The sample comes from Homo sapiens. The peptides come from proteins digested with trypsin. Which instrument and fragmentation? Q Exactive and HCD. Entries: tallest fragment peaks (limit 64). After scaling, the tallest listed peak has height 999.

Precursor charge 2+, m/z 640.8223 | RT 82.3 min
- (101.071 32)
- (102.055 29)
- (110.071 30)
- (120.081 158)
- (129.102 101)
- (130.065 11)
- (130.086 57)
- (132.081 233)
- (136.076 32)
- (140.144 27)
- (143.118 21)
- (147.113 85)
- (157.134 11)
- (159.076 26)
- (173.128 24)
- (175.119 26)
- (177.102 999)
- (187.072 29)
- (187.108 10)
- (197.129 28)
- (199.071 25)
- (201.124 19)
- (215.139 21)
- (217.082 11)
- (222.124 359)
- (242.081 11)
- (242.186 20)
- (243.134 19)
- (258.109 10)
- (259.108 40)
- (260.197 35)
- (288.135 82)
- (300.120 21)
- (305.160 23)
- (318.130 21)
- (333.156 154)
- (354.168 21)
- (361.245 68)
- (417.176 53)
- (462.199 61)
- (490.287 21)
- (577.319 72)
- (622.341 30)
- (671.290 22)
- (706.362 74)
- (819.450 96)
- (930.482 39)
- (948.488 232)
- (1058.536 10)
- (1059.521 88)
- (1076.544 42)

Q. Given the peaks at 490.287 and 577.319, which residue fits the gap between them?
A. Between the peaks lies a gap of 87.032, matching serine (S), for which the residue mass is 87.032.

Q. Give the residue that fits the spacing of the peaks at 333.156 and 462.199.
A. Gap of 129.043 observed, consistent with residue mass 129.043 for glutamate (E).

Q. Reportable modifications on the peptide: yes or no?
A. Yes, as follows: carbamidomethylation on the N-terminus.

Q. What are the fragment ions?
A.
147.113	y1
260.197	y2
361.245	y3
490.287	y4
577.319	y5
706.362	y6
819.450	y7
948.488	y8
1076.544	y9
333.156	b2
462.199	b3
129.102	y1-H2O
130.086	y1-NH3
242.186	y2-H2O
930.482	y8-H2O
1058.536	y9-H2O
1059.521	y9-NH3
177.102	a1
305.160	a2
197.129	int(TL-H2O)
199.071	int(ES-H2O)
215.139	int(TL)
217.082	int(ES)
243.134	int(EL)
258.109	int(QE)
300.120	int(SET-H2O)
318.130	int(SET)
101.071	Q immonium
102.055	E immonium
120.081	F immonium

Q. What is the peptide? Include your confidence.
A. [Carbamidomethyl]-FQELESETLK 0.85

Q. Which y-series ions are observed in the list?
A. y1, y2, y3, y4, y5, y6, y7, y8 and y9.

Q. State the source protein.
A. Prostatic acid phosphatase (ACP3, P15309), residues 164 to 173.

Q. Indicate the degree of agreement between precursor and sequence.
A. Theory gives m/z 640.8221; the error is then +0.4 ppm.